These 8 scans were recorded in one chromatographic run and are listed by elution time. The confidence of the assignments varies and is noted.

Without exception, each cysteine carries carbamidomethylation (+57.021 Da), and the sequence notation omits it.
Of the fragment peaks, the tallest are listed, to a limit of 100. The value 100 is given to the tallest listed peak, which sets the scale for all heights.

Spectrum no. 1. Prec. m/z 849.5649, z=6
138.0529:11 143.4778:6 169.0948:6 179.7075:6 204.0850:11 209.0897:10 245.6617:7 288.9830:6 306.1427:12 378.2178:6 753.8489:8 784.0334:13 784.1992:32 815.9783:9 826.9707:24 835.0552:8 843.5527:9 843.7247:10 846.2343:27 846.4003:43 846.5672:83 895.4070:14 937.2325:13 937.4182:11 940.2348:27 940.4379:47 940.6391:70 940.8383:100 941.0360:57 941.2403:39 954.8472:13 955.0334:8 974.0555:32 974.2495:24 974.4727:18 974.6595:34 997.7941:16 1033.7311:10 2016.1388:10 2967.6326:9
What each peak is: none made
Matches: none found

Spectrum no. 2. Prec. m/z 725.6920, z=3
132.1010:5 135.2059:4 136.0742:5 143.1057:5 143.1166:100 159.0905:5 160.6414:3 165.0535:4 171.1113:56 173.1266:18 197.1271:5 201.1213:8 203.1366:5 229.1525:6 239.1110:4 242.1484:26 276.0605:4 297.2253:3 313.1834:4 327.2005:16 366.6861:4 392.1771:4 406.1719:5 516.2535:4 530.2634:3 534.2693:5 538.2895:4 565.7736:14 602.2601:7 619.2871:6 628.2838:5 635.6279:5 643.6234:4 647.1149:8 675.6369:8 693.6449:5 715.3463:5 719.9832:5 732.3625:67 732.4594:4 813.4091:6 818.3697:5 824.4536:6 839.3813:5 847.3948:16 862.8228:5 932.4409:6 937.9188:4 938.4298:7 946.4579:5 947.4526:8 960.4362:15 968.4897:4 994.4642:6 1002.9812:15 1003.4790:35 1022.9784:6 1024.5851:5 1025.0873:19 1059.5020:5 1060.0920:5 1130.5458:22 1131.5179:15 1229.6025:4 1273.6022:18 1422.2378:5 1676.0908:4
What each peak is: 132.1010 -> y(1) | 143.1166 -> a(2) | 171.1113 -> b(2) | 242.1484 -> b(3) | 276.0605 -> internal DC | 313.1834 -> b(4) | 327.2005 -> internal PTK | 366.6861 -> y(6)^2 | 406.1719 -> y(3) | 516.2535 -> y(4)-18 | 534.2693 -> y(4) | 565.7736 -> b(11)^2 | 715.3463 -> y(6)-17 | 732.3625 -> y(6) | 847.3948 -> y(7) | 946.4579 -> y(8) | 994.4642 -> y(18)-17^2 | 1002.9812 -> y(18)^2 | 1130.5458 -> b(11) | 1229.6025 -> b(12)
Matches:
  AVAATDCIAKEVVDPTKCNL [99%]
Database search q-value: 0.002
Order not fixed by the main ion series: A1-V2, T5-E11, P15-T16, C18-N19

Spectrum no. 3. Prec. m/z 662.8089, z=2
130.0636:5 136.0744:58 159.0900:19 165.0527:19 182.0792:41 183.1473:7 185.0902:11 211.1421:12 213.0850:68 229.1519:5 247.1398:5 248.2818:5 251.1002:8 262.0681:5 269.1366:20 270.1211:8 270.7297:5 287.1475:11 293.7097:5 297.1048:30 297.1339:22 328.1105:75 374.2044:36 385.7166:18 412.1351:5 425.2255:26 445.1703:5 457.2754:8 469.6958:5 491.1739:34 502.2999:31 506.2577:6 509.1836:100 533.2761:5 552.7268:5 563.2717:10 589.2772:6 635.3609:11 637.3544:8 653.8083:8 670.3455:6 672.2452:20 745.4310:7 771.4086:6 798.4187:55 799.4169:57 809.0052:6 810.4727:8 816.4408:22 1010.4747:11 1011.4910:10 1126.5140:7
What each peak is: 136.0744 -> Imm-Y | 159.0900 -> Imm-W | 182.0792 -> y(1) | 183.1473 -> internal PL-28 | 185.0902 -> internal PD-28 | 211.1421 -> internal PL | 213.0850 -> internal PD | 287.1475 -> a(2) | 297.1048 -> y(2) | 297.1339 -> b(2)-18 | 328.1105 -> internal PDD | 374.2044 -> internal PLY | 412.1351 -> y(3) | 425.2255 -> b(3)-18 | 491.1739 -> y(4)-18 | 502.2999 -> internal KPLY | 509.1836 -> y(4) | 563.2717 -> b(9)-18^2 | 635.3609 -> b(5)-18 | 653.8083 -> prec-18^2 | 672.2452 -> y(5) | 798.4187 -> b(6)-18 | 799.4169 -> b(6)-17 | 816.4408 -> b(6) | 1010.4747 -> y(8) | 1011.4910 -> b(8)-17 | 1126.5140 -> b(9)-17
Matches:
  QWKPLYPDDY [99%]
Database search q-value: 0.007
Order not fixed by the main ion series: Q1-W2, K3-L5

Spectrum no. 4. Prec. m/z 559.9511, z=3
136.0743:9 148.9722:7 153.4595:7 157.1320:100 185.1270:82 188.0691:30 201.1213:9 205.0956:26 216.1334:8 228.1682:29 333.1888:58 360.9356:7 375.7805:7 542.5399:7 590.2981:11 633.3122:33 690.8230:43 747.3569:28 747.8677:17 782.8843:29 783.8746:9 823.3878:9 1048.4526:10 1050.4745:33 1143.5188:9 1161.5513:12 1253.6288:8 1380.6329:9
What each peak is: 157.1320 -> a(2) | 185.1270 -> b(2) | 201.1213 -> internal TV | 205.0956 -> y(1) | 216.1334 -> internal SK | 228.1682 -> internal VK | 333.1888 -> y(2) | 633.3122 -> y(10)^2 | 690.8230 -> y(11)^2 | 747.3569 -> y(12)^2 | 782.8843 -> y(13)^2 | 1050.4745 -> y(8) | 1161.5513 -> y(9)-17 | 1380.6329 -> y(11)
Matches:
  IAIDSKDLCETVKW [99%]
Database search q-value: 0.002
Order not fixed by the main ion series: S5-K6, D7-V12

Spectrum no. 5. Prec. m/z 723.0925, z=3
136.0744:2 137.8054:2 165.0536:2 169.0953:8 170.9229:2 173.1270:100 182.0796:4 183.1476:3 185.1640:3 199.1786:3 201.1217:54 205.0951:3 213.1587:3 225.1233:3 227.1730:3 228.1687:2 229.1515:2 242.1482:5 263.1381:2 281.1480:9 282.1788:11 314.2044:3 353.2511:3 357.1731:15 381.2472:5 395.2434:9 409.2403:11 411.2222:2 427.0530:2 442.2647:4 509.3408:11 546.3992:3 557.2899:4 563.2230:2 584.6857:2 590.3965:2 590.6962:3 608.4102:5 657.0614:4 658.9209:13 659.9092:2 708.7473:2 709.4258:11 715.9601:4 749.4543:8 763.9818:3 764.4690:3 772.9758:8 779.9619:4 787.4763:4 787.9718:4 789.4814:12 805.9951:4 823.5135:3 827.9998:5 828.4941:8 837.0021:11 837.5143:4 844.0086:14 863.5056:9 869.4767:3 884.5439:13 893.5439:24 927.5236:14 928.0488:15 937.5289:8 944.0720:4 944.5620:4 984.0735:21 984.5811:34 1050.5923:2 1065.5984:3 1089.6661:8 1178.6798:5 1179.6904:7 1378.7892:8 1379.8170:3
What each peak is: 136.0744 -> Imm-Y | 169.0953 -> internal PA | 173.1270 -> a(2) | 182.0796 -> y(1) | 185.1640 -> internal VL-28 | 201.1217 -> b(2) | 213.1587 -> internal VL | 228.1687 -> internal VK | 242.1482 -> internal LQ | 263.1381 -> y(2)-18 | 281.1480 -> y(2) | 282.1788 -> internal PAI | 314.2044 -> b(3) | 357.1731 -> internal LQD | 381.2472 -> internal PAIV | 395.2434 -> y(7)^2 | 409.2403 -> y(3) | 442.2647 -> b(4) | 509.3408 -> internal PAIVK | 557.2899 -> b(5) | 608.4102 -> internal PAIVKV | 709.4258 -> internal PVRDLK | 749.4543 -> y(13)^2 | 789.4814 -> y(7) | 805.9951 -> y(14)^2 | 863.5056 -> y(15)^2 | 927.5236 -> y(16)^2 | 944.0720 -> b(17)^2 | 984.0735 -> y(17)^2 | 984.5811 -> b(18)-18^2 | 1378.7892 -> b(12)
Matches:
  TVLQDIPVRDLKPAIVKVY [99%]
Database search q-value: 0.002
Order not fixed by the main ion series: T1-V2, P7-K12, P13-V16

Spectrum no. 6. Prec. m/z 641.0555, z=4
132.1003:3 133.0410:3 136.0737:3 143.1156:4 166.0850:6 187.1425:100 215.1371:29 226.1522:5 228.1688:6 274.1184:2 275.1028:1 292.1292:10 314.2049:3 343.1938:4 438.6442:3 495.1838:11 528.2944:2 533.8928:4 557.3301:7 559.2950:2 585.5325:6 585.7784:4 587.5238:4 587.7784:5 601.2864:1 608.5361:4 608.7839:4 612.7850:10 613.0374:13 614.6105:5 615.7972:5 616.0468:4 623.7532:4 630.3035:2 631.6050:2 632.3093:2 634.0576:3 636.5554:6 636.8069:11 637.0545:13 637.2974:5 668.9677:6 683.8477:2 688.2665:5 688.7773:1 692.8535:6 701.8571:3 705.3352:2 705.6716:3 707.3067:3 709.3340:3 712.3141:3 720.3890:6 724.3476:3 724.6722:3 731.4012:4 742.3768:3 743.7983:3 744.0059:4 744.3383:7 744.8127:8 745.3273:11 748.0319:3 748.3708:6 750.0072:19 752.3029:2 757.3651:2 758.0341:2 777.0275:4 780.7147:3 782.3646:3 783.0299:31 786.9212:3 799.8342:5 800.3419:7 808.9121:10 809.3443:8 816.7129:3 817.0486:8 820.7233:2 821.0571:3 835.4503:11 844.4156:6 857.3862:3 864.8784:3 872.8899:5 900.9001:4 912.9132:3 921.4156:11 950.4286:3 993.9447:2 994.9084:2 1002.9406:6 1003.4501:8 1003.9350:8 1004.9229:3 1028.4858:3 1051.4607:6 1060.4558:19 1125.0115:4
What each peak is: none made
Matches: none found

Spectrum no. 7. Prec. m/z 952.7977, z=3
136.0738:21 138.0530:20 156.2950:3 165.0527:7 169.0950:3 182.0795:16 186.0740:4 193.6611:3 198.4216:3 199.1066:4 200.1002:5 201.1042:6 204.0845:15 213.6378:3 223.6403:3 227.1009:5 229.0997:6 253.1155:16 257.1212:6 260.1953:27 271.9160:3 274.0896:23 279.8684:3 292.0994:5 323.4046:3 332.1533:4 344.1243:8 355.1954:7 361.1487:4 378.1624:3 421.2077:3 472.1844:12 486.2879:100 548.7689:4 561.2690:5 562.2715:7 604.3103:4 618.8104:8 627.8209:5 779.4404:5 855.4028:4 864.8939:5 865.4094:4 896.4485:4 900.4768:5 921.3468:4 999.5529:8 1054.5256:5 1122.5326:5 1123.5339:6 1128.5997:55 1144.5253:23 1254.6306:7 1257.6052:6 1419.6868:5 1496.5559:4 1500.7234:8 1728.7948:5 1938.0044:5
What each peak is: 199.1066 -> internal EP-28 | 201.1042 -> internal PM-28 | 227.1009 -> internal EP | 229.0997 -> internal PM | 260.1953 -> y(2) | 332.1533 -> b(3)-18 | 344.1243 -> internal PMD | 355.1954 -> internal PEK | 472.1844 -> internal PMDQ | 486.2879 -> y(4) | 604.3103 -> b(11)-18^2 | 864.8939 -> y(15)^2 | 896.4485 -> y(8)-18 | 900.4768 -> b(8) | 999.5529 -> b(9) | 1128.5997 -> b(10) | 1144.5253 -> y(10) | 1257.6052 -> y(11) | 1728.7948 -> y(15)
Matches:
  TTFPRPVTVEPMDQLDDEEGLPEKL [90%]
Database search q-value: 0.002
Order not fixed by the main ion series: T1-T8, P11-Q14, D16-L21, P22-E23, K24-L25

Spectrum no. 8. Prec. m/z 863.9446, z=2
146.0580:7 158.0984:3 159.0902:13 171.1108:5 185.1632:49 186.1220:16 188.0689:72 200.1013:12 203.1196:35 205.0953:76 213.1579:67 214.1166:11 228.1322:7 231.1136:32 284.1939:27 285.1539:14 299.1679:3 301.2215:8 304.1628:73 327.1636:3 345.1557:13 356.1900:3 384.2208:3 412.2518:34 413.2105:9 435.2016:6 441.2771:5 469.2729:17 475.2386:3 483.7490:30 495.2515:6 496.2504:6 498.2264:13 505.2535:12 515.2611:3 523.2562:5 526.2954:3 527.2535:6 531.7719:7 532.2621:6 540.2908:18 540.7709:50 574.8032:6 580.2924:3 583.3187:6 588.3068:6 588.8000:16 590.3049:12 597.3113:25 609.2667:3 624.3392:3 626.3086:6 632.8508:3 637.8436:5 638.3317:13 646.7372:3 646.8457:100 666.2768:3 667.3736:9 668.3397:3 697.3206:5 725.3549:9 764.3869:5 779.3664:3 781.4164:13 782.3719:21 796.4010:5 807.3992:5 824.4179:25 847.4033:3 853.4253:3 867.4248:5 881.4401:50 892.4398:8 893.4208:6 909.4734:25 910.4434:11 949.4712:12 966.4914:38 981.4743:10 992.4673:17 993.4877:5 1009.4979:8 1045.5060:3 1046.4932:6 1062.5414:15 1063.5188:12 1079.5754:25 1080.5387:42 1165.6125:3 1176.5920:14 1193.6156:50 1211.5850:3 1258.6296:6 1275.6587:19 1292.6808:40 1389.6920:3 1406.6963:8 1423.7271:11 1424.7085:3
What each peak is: 159.0902 -> Imm-W | 171.1108 -> internal VA | 185.1632 -> a(2) | 186.1220 -> internal NV-28 | 200.1013 -> internal AQ | 203.1196 -> internal VM-28 | 205.0953 -> y(1) | 213.1579 -> b(2) | 214.1166 -> internal NV | 228.1322 -> internal LN | 231.1136 -> internal VM | 284.1939 -> b(3) | 285.1539 -> internal GLN | 299.1679 -> internal VAQ | 304.1628 -> y(2) | 345.1557 -> internal NVM | 356.1900 -> internal VAQG | 384.2208 -> internal GLNV | 412.2518 -> b(4) | 413.2105 -> internal NQGL | 435.2016 -> y(3) | 441.2771 -> a(5) | 469.2729 -> b(5) | 498.2264 -> internal PTNQG | 667.3736 -> b(7) | 764.3869 -> b(8)-17 | 781.4164 -> b(8) | 892.4398 -> b(9)-17 | 909.4734 -> b(9) | 949.4712 -> b(10)-17 | 966.4914 -> b(10) | 1062.5414 -> b(11)-17 | 1079.5754 -> b(11) | 1176.5920 -> b(12)-17 | 1193.6156 -> b(12) | 1275.6587 -> b(13)-17 | 1292.6808 -> b(13) | 1406.6963 -> b(14)-17 | 1423.7271 -> b(14)
Matches:
  IVAQGPTNQGLNVMVW [99%]
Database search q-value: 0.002
Order not fixed by the main ion series: I1-V2, P6-T7

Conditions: Organism(s): Mus musculus. Sample details: strain: HEK293T (expression host); material: purified recombinant ADAMTSL2-Myc-6xHis protein. Digestion was done with chymotrypsin. The mass spectrometer used was Q Exactive, with HCD as the fragmentation method.